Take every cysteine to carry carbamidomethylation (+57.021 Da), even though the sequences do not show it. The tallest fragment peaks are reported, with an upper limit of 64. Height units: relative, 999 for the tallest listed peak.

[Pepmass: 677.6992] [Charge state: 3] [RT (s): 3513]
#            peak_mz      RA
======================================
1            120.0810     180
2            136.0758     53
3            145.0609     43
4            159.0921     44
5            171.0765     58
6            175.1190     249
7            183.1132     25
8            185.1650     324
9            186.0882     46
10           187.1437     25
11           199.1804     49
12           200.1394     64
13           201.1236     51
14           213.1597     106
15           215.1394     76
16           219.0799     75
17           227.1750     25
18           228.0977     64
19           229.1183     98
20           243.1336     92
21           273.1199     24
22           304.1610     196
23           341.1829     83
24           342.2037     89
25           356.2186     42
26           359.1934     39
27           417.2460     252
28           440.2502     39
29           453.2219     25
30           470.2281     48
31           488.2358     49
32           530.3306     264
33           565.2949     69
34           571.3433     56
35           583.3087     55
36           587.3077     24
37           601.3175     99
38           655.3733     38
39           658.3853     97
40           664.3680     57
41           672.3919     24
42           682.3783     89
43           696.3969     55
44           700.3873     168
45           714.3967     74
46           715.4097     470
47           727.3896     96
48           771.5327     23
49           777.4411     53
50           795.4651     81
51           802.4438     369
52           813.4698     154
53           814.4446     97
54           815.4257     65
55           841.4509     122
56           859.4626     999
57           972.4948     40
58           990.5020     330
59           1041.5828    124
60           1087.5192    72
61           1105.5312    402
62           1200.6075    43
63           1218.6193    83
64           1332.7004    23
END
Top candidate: VLGSTLELLDMGSGQLLER [firm]
Monoisotopic mass: 2030.0718 Da
Error: +2.0 ppm
Cleavages seen: 14 of 18
Source protein: BLOC-2 complex member HPS6 (HPS6, Q86YV9)
Organism: Homo sapiens
Precursor neutral mass: 2030.076 Da
Stretches of unproven order: V1-L2, G3-L6
Identified fragments: 175.12 (y1), 304.16 (y2), 417.25 (y3), 530.33 (y4), 658.39 (y5), 715.41 (y6), 802.44 (y7), 859.46 (y8), 990.50 (y9), 1105.53 (y10), 1218.62 (y11), 213.16 (b2), 571.34 (b6), 700.39 (b7), 813.47 (b8), 1041.58 (b10), 841.45 (y8-H2O), 972.49 (y9-H2O), 1087.52 (y10-H2O), 1200.61 (y11-H2O), 440.25 (b5-H2O), 682.38 (b7-H2O), 795.47 (b8-H2O), 185.17 (a2), 672.39 (a7), 145.06 (internal GS), 186.09 (internal GQ), 187.14 (internal TL-CO), 199.18 (internal LL-CO), 201.12 (internal LD-CO), 215.14 (internal TL), 227.18 (internal LL), 229.12 (internal LD), 243.13 (internal LE), 273.12 (internal SGQ), 342.20 (internal LLD), 356.22 (internal LEL), 359.19 (internal LGST)

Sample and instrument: The sample was obtained from Homo sapiens. Fragmentation mode: HCD.